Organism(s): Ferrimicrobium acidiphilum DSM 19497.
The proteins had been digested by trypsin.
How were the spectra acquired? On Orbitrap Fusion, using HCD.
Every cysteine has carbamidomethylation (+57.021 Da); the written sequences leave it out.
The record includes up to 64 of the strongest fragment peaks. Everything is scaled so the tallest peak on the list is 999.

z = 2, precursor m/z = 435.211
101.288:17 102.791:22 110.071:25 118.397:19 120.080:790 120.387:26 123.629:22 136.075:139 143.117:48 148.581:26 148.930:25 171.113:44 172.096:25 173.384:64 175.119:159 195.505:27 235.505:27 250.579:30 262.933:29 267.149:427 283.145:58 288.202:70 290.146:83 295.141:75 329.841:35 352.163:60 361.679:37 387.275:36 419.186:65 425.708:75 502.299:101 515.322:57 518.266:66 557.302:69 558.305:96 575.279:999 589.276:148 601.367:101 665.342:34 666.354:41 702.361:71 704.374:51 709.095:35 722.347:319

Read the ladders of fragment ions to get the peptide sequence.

The neutral mass is 868.407 Da for the 2+ precursor at m/z 435.211.

y ladder from the C-terminus, baseline water + proton = 19.018:
y1 175.119: +156.101 = R
y2 290.146: +115.027 = D
y3 419.186: +129.040 = E
y4 518.266: +99.080 = V
y5 575.279: +57.013 = G
y6 722.347: +147.068 = F
Last y ion to MH+: 147.07 = F

The b ladder begins at 1.007 (a proton) and is read from the N-terminus:
b2 295.141: +294.134 = a mass that would fit F + F
b3 352.163: +57.022 = G

The matched peptide reads FFGVEDR and has a calculated mass of 868.408 Da.

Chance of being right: 99%
Matched peaks:
mz,ion
175.12,y1
290.15,y2
419.19,y3
518.27,y4
575.28,y5
722.35,y6
361.68,y6(2+)
295.14,b2
352.16,b3
267.15,a2
120.08,immonium F